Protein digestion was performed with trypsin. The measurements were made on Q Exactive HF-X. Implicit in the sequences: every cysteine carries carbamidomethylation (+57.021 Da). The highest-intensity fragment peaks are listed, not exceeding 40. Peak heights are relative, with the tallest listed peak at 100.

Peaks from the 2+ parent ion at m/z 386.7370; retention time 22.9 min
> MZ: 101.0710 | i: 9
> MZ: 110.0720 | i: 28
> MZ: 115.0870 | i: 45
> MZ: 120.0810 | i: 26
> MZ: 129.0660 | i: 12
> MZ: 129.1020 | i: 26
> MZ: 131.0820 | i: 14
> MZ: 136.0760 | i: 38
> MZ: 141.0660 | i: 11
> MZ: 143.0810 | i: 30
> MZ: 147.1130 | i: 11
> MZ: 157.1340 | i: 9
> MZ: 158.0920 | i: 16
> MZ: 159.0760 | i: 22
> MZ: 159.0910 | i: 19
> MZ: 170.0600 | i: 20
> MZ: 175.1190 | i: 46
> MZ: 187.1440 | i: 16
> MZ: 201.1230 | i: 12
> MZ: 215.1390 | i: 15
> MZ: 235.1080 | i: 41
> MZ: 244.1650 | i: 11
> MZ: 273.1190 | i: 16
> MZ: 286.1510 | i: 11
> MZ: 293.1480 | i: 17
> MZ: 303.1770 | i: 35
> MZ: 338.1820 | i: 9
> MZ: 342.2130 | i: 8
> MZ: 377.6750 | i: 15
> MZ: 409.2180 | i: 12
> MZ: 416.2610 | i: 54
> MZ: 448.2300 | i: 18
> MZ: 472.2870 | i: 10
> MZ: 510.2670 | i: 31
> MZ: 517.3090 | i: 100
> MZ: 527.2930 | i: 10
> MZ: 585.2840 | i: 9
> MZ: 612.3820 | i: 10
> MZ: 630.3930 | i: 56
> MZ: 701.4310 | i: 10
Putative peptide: AALTLQR
Match probability: 35%
Could also be: AAITLQR - 30%; AALTIQR - 30%
Leucine and isoleucine cannot be told apart here.
Explained peaks, assuming the first: 517.3090 [y(4)], 630.3930 [y(5)], 416.2610 [y(3)], 175.1190 [y(1)], 115.0870 [a(2)], 303.1770 [y(2)], 143.0810 [b(2)], 158.0920 [y(1)-NH3], 187.1440 [int(LT-CO)], 215.1390 [int(LT)], 286.1510 [y(2)-NH3], 701.4310 [y(6)], 612.3820 [y(5)-H2O], 101.0710 [imm(Q)], 342.2130 [y(6)-H2O++]